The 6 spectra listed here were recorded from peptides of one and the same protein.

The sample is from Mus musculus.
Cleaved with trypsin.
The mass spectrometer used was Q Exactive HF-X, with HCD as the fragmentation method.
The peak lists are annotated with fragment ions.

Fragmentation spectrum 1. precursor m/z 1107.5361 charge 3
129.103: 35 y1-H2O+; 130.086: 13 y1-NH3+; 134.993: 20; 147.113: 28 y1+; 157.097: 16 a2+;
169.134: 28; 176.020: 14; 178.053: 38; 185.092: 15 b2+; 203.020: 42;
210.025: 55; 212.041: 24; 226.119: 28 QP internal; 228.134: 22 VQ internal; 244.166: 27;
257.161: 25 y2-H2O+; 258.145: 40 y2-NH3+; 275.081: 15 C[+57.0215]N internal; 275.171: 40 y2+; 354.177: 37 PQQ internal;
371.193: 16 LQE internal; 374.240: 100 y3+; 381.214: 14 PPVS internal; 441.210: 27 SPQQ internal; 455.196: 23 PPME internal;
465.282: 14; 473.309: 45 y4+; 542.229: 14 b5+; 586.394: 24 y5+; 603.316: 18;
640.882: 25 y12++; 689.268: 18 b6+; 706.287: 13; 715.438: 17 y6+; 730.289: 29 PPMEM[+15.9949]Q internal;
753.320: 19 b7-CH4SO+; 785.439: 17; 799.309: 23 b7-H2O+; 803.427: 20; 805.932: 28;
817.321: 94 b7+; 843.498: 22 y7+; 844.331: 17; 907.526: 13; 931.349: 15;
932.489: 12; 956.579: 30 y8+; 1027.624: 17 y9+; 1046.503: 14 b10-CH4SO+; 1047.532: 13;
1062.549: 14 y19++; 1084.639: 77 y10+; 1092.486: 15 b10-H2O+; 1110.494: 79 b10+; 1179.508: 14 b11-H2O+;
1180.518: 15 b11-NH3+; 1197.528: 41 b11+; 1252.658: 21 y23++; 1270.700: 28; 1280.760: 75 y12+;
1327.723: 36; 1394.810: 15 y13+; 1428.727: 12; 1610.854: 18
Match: SPPMEM[+15.9949]QPPVSPQQSEC[+57.0215]NPVGALQELVVQK
Estimated probability: 95%
Alternative assignments: n/a

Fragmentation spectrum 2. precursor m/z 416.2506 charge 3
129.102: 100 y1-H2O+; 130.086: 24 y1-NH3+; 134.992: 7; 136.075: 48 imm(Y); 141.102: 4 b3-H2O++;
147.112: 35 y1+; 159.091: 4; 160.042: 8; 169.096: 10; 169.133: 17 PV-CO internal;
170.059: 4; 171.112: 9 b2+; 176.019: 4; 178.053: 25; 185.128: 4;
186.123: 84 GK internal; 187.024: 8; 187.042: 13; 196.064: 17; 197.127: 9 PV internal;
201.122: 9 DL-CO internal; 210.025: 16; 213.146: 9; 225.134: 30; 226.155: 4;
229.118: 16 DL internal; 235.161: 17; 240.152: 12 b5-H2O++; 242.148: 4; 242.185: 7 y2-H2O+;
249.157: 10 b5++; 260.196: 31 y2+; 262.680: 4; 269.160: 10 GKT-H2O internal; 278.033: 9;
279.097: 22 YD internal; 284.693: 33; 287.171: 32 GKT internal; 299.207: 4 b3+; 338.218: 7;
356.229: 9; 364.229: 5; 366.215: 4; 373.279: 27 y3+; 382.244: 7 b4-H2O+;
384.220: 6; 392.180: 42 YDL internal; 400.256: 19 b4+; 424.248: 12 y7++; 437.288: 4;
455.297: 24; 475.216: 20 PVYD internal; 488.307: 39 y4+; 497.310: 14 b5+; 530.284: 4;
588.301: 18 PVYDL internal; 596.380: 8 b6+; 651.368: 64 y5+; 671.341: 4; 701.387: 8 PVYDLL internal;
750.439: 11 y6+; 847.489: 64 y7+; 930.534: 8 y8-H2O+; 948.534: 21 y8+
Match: IGKTPVYDLLK
Estimated probability: 99%
Alternative assignments: n/a

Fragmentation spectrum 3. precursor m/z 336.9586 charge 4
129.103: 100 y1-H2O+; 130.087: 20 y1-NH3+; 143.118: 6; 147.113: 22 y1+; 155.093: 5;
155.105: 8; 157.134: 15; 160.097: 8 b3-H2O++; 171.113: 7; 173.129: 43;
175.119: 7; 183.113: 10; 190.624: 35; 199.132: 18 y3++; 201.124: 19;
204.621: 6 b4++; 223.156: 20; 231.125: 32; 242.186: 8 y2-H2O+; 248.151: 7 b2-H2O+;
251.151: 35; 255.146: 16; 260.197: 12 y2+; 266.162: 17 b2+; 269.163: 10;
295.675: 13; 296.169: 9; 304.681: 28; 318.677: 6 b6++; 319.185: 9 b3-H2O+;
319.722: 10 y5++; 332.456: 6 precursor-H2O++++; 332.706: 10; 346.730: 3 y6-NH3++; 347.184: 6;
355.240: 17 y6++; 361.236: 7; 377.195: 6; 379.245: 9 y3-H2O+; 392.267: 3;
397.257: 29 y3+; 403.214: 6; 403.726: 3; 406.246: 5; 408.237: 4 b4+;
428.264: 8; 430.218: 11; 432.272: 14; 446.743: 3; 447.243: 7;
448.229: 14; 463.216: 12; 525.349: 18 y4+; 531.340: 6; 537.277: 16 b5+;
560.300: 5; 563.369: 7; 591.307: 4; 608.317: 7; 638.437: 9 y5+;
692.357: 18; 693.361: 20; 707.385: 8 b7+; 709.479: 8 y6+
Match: HKAAEVALKHLK
Estimated probability: 99%
Alternative assignments: n/a

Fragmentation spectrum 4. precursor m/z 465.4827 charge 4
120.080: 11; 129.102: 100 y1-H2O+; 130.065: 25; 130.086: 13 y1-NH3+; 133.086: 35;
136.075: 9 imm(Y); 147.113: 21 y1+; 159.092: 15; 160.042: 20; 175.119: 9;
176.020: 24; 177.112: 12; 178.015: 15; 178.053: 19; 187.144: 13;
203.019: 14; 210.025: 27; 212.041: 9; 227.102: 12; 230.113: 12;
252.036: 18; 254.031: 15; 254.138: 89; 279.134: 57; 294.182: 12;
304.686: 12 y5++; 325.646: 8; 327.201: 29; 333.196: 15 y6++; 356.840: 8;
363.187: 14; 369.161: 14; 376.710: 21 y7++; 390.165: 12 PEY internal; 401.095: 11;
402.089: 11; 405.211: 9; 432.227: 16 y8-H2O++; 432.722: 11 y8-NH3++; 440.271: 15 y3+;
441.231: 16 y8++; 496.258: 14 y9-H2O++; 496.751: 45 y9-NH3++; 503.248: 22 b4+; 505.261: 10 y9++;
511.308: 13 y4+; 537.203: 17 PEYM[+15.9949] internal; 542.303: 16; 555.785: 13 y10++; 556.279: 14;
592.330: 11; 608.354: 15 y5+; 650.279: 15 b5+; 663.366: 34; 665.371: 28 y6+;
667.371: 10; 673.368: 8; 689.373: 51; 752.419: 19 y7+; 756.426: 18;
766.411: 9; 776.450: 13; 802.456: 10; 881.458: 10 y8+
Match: LPEYM[+15.9949]VTQESGPAHRK
Estimated probability: 99%
Alternative assignments: n/a

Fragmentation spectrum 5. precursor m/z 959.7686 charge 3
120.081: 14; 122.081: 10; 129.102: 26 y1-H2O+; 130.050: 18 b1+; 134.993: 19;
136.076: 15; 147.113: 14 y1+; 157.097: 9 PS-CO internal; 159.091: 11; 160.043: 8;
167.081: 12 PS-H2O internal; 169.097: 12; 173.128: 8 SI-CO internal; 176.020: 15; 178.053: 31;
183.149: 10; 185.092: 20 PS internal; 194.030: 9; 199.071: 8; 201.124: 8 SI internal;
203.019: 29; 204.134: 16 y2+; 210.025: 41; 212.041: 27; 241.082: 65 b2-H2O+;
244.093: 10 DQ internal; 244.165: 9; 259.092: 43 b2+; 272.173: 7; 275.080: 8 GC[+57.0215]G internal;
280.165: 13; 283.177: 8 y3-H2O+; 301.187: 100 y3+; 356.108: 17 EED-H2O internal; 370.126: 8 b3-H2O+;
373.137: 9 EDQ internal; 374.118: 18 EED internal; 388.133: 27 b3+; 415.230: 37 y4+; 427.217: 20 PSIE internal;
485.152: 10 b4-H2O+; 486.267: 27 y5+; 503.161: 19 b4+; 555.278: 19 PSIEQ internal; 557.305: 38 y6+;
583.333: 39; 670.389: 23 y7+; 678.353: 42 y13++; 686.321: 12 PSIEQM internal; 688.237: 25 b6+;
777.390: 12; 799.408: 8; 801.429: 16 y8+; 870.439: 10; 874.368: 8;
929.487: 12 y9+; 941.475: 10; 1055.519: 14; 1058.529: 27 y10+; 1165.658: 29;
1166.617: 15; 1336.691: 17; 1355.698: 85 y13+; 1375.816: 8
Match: [+42.0106]-SEEDQGSGTTTGC[+57.0215]GLPSIEQMLAANPGK
Estimated probability: 99%
Alternative assignments: n/a

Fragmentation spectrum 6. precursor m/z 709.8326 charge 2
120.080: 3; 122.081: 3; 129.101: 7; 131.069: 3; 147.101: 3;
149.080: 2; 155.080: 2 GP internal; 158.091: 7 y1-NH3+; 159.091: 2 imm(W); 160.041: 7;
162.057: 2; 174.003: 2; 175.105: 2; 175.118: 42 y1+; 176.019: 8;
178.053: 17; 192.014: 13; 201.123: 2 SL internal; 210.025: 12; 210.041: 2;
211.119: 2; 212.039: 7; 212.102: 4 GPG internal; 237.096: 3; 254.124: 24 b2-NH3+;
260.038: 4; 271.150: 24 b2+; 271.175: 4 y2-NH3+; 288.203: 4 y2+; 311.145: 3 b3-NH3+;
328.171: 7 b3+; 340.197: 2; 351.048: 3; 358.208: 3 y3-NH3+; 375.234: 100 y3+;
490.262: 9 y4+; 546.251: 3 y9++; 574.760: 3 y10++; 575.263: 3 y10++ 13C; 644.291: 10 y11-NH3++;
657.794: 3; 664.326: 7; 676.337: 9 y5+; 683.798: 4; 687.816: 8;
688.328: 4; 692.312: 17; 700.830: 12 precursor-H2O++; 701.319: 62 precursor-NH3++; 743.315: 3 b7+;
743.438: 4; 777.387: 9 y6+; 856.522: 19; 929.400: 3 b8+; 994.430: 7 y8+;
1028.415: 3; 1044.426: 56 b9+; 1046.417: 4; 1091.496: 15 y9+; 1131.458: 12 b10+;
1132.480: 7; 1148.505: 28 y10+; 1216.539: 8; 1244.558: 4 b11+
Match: NRGPGC[+57.0215]TWDSLR
Estimated probability: 99%
Alternative assignments: n/a

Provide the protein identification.
RISC-loading complex subunit TARBP2 (Tarbp2, P97473).

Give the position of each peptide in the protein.
SEEDQGSGTTTGCGLPSIEQMLAANPGK (2-29), IGKTPVYDLLK (42-52), HKAAEVALKHLK (85-96), SPPMEMQPPVSPQQSECNPVGALQELVVQK (141-170), LPEYMVTQESGPAHRK (174-189), NRGPGCTWDSLR (257-268).

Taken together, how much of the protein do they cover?
109 of 365 residues (30%).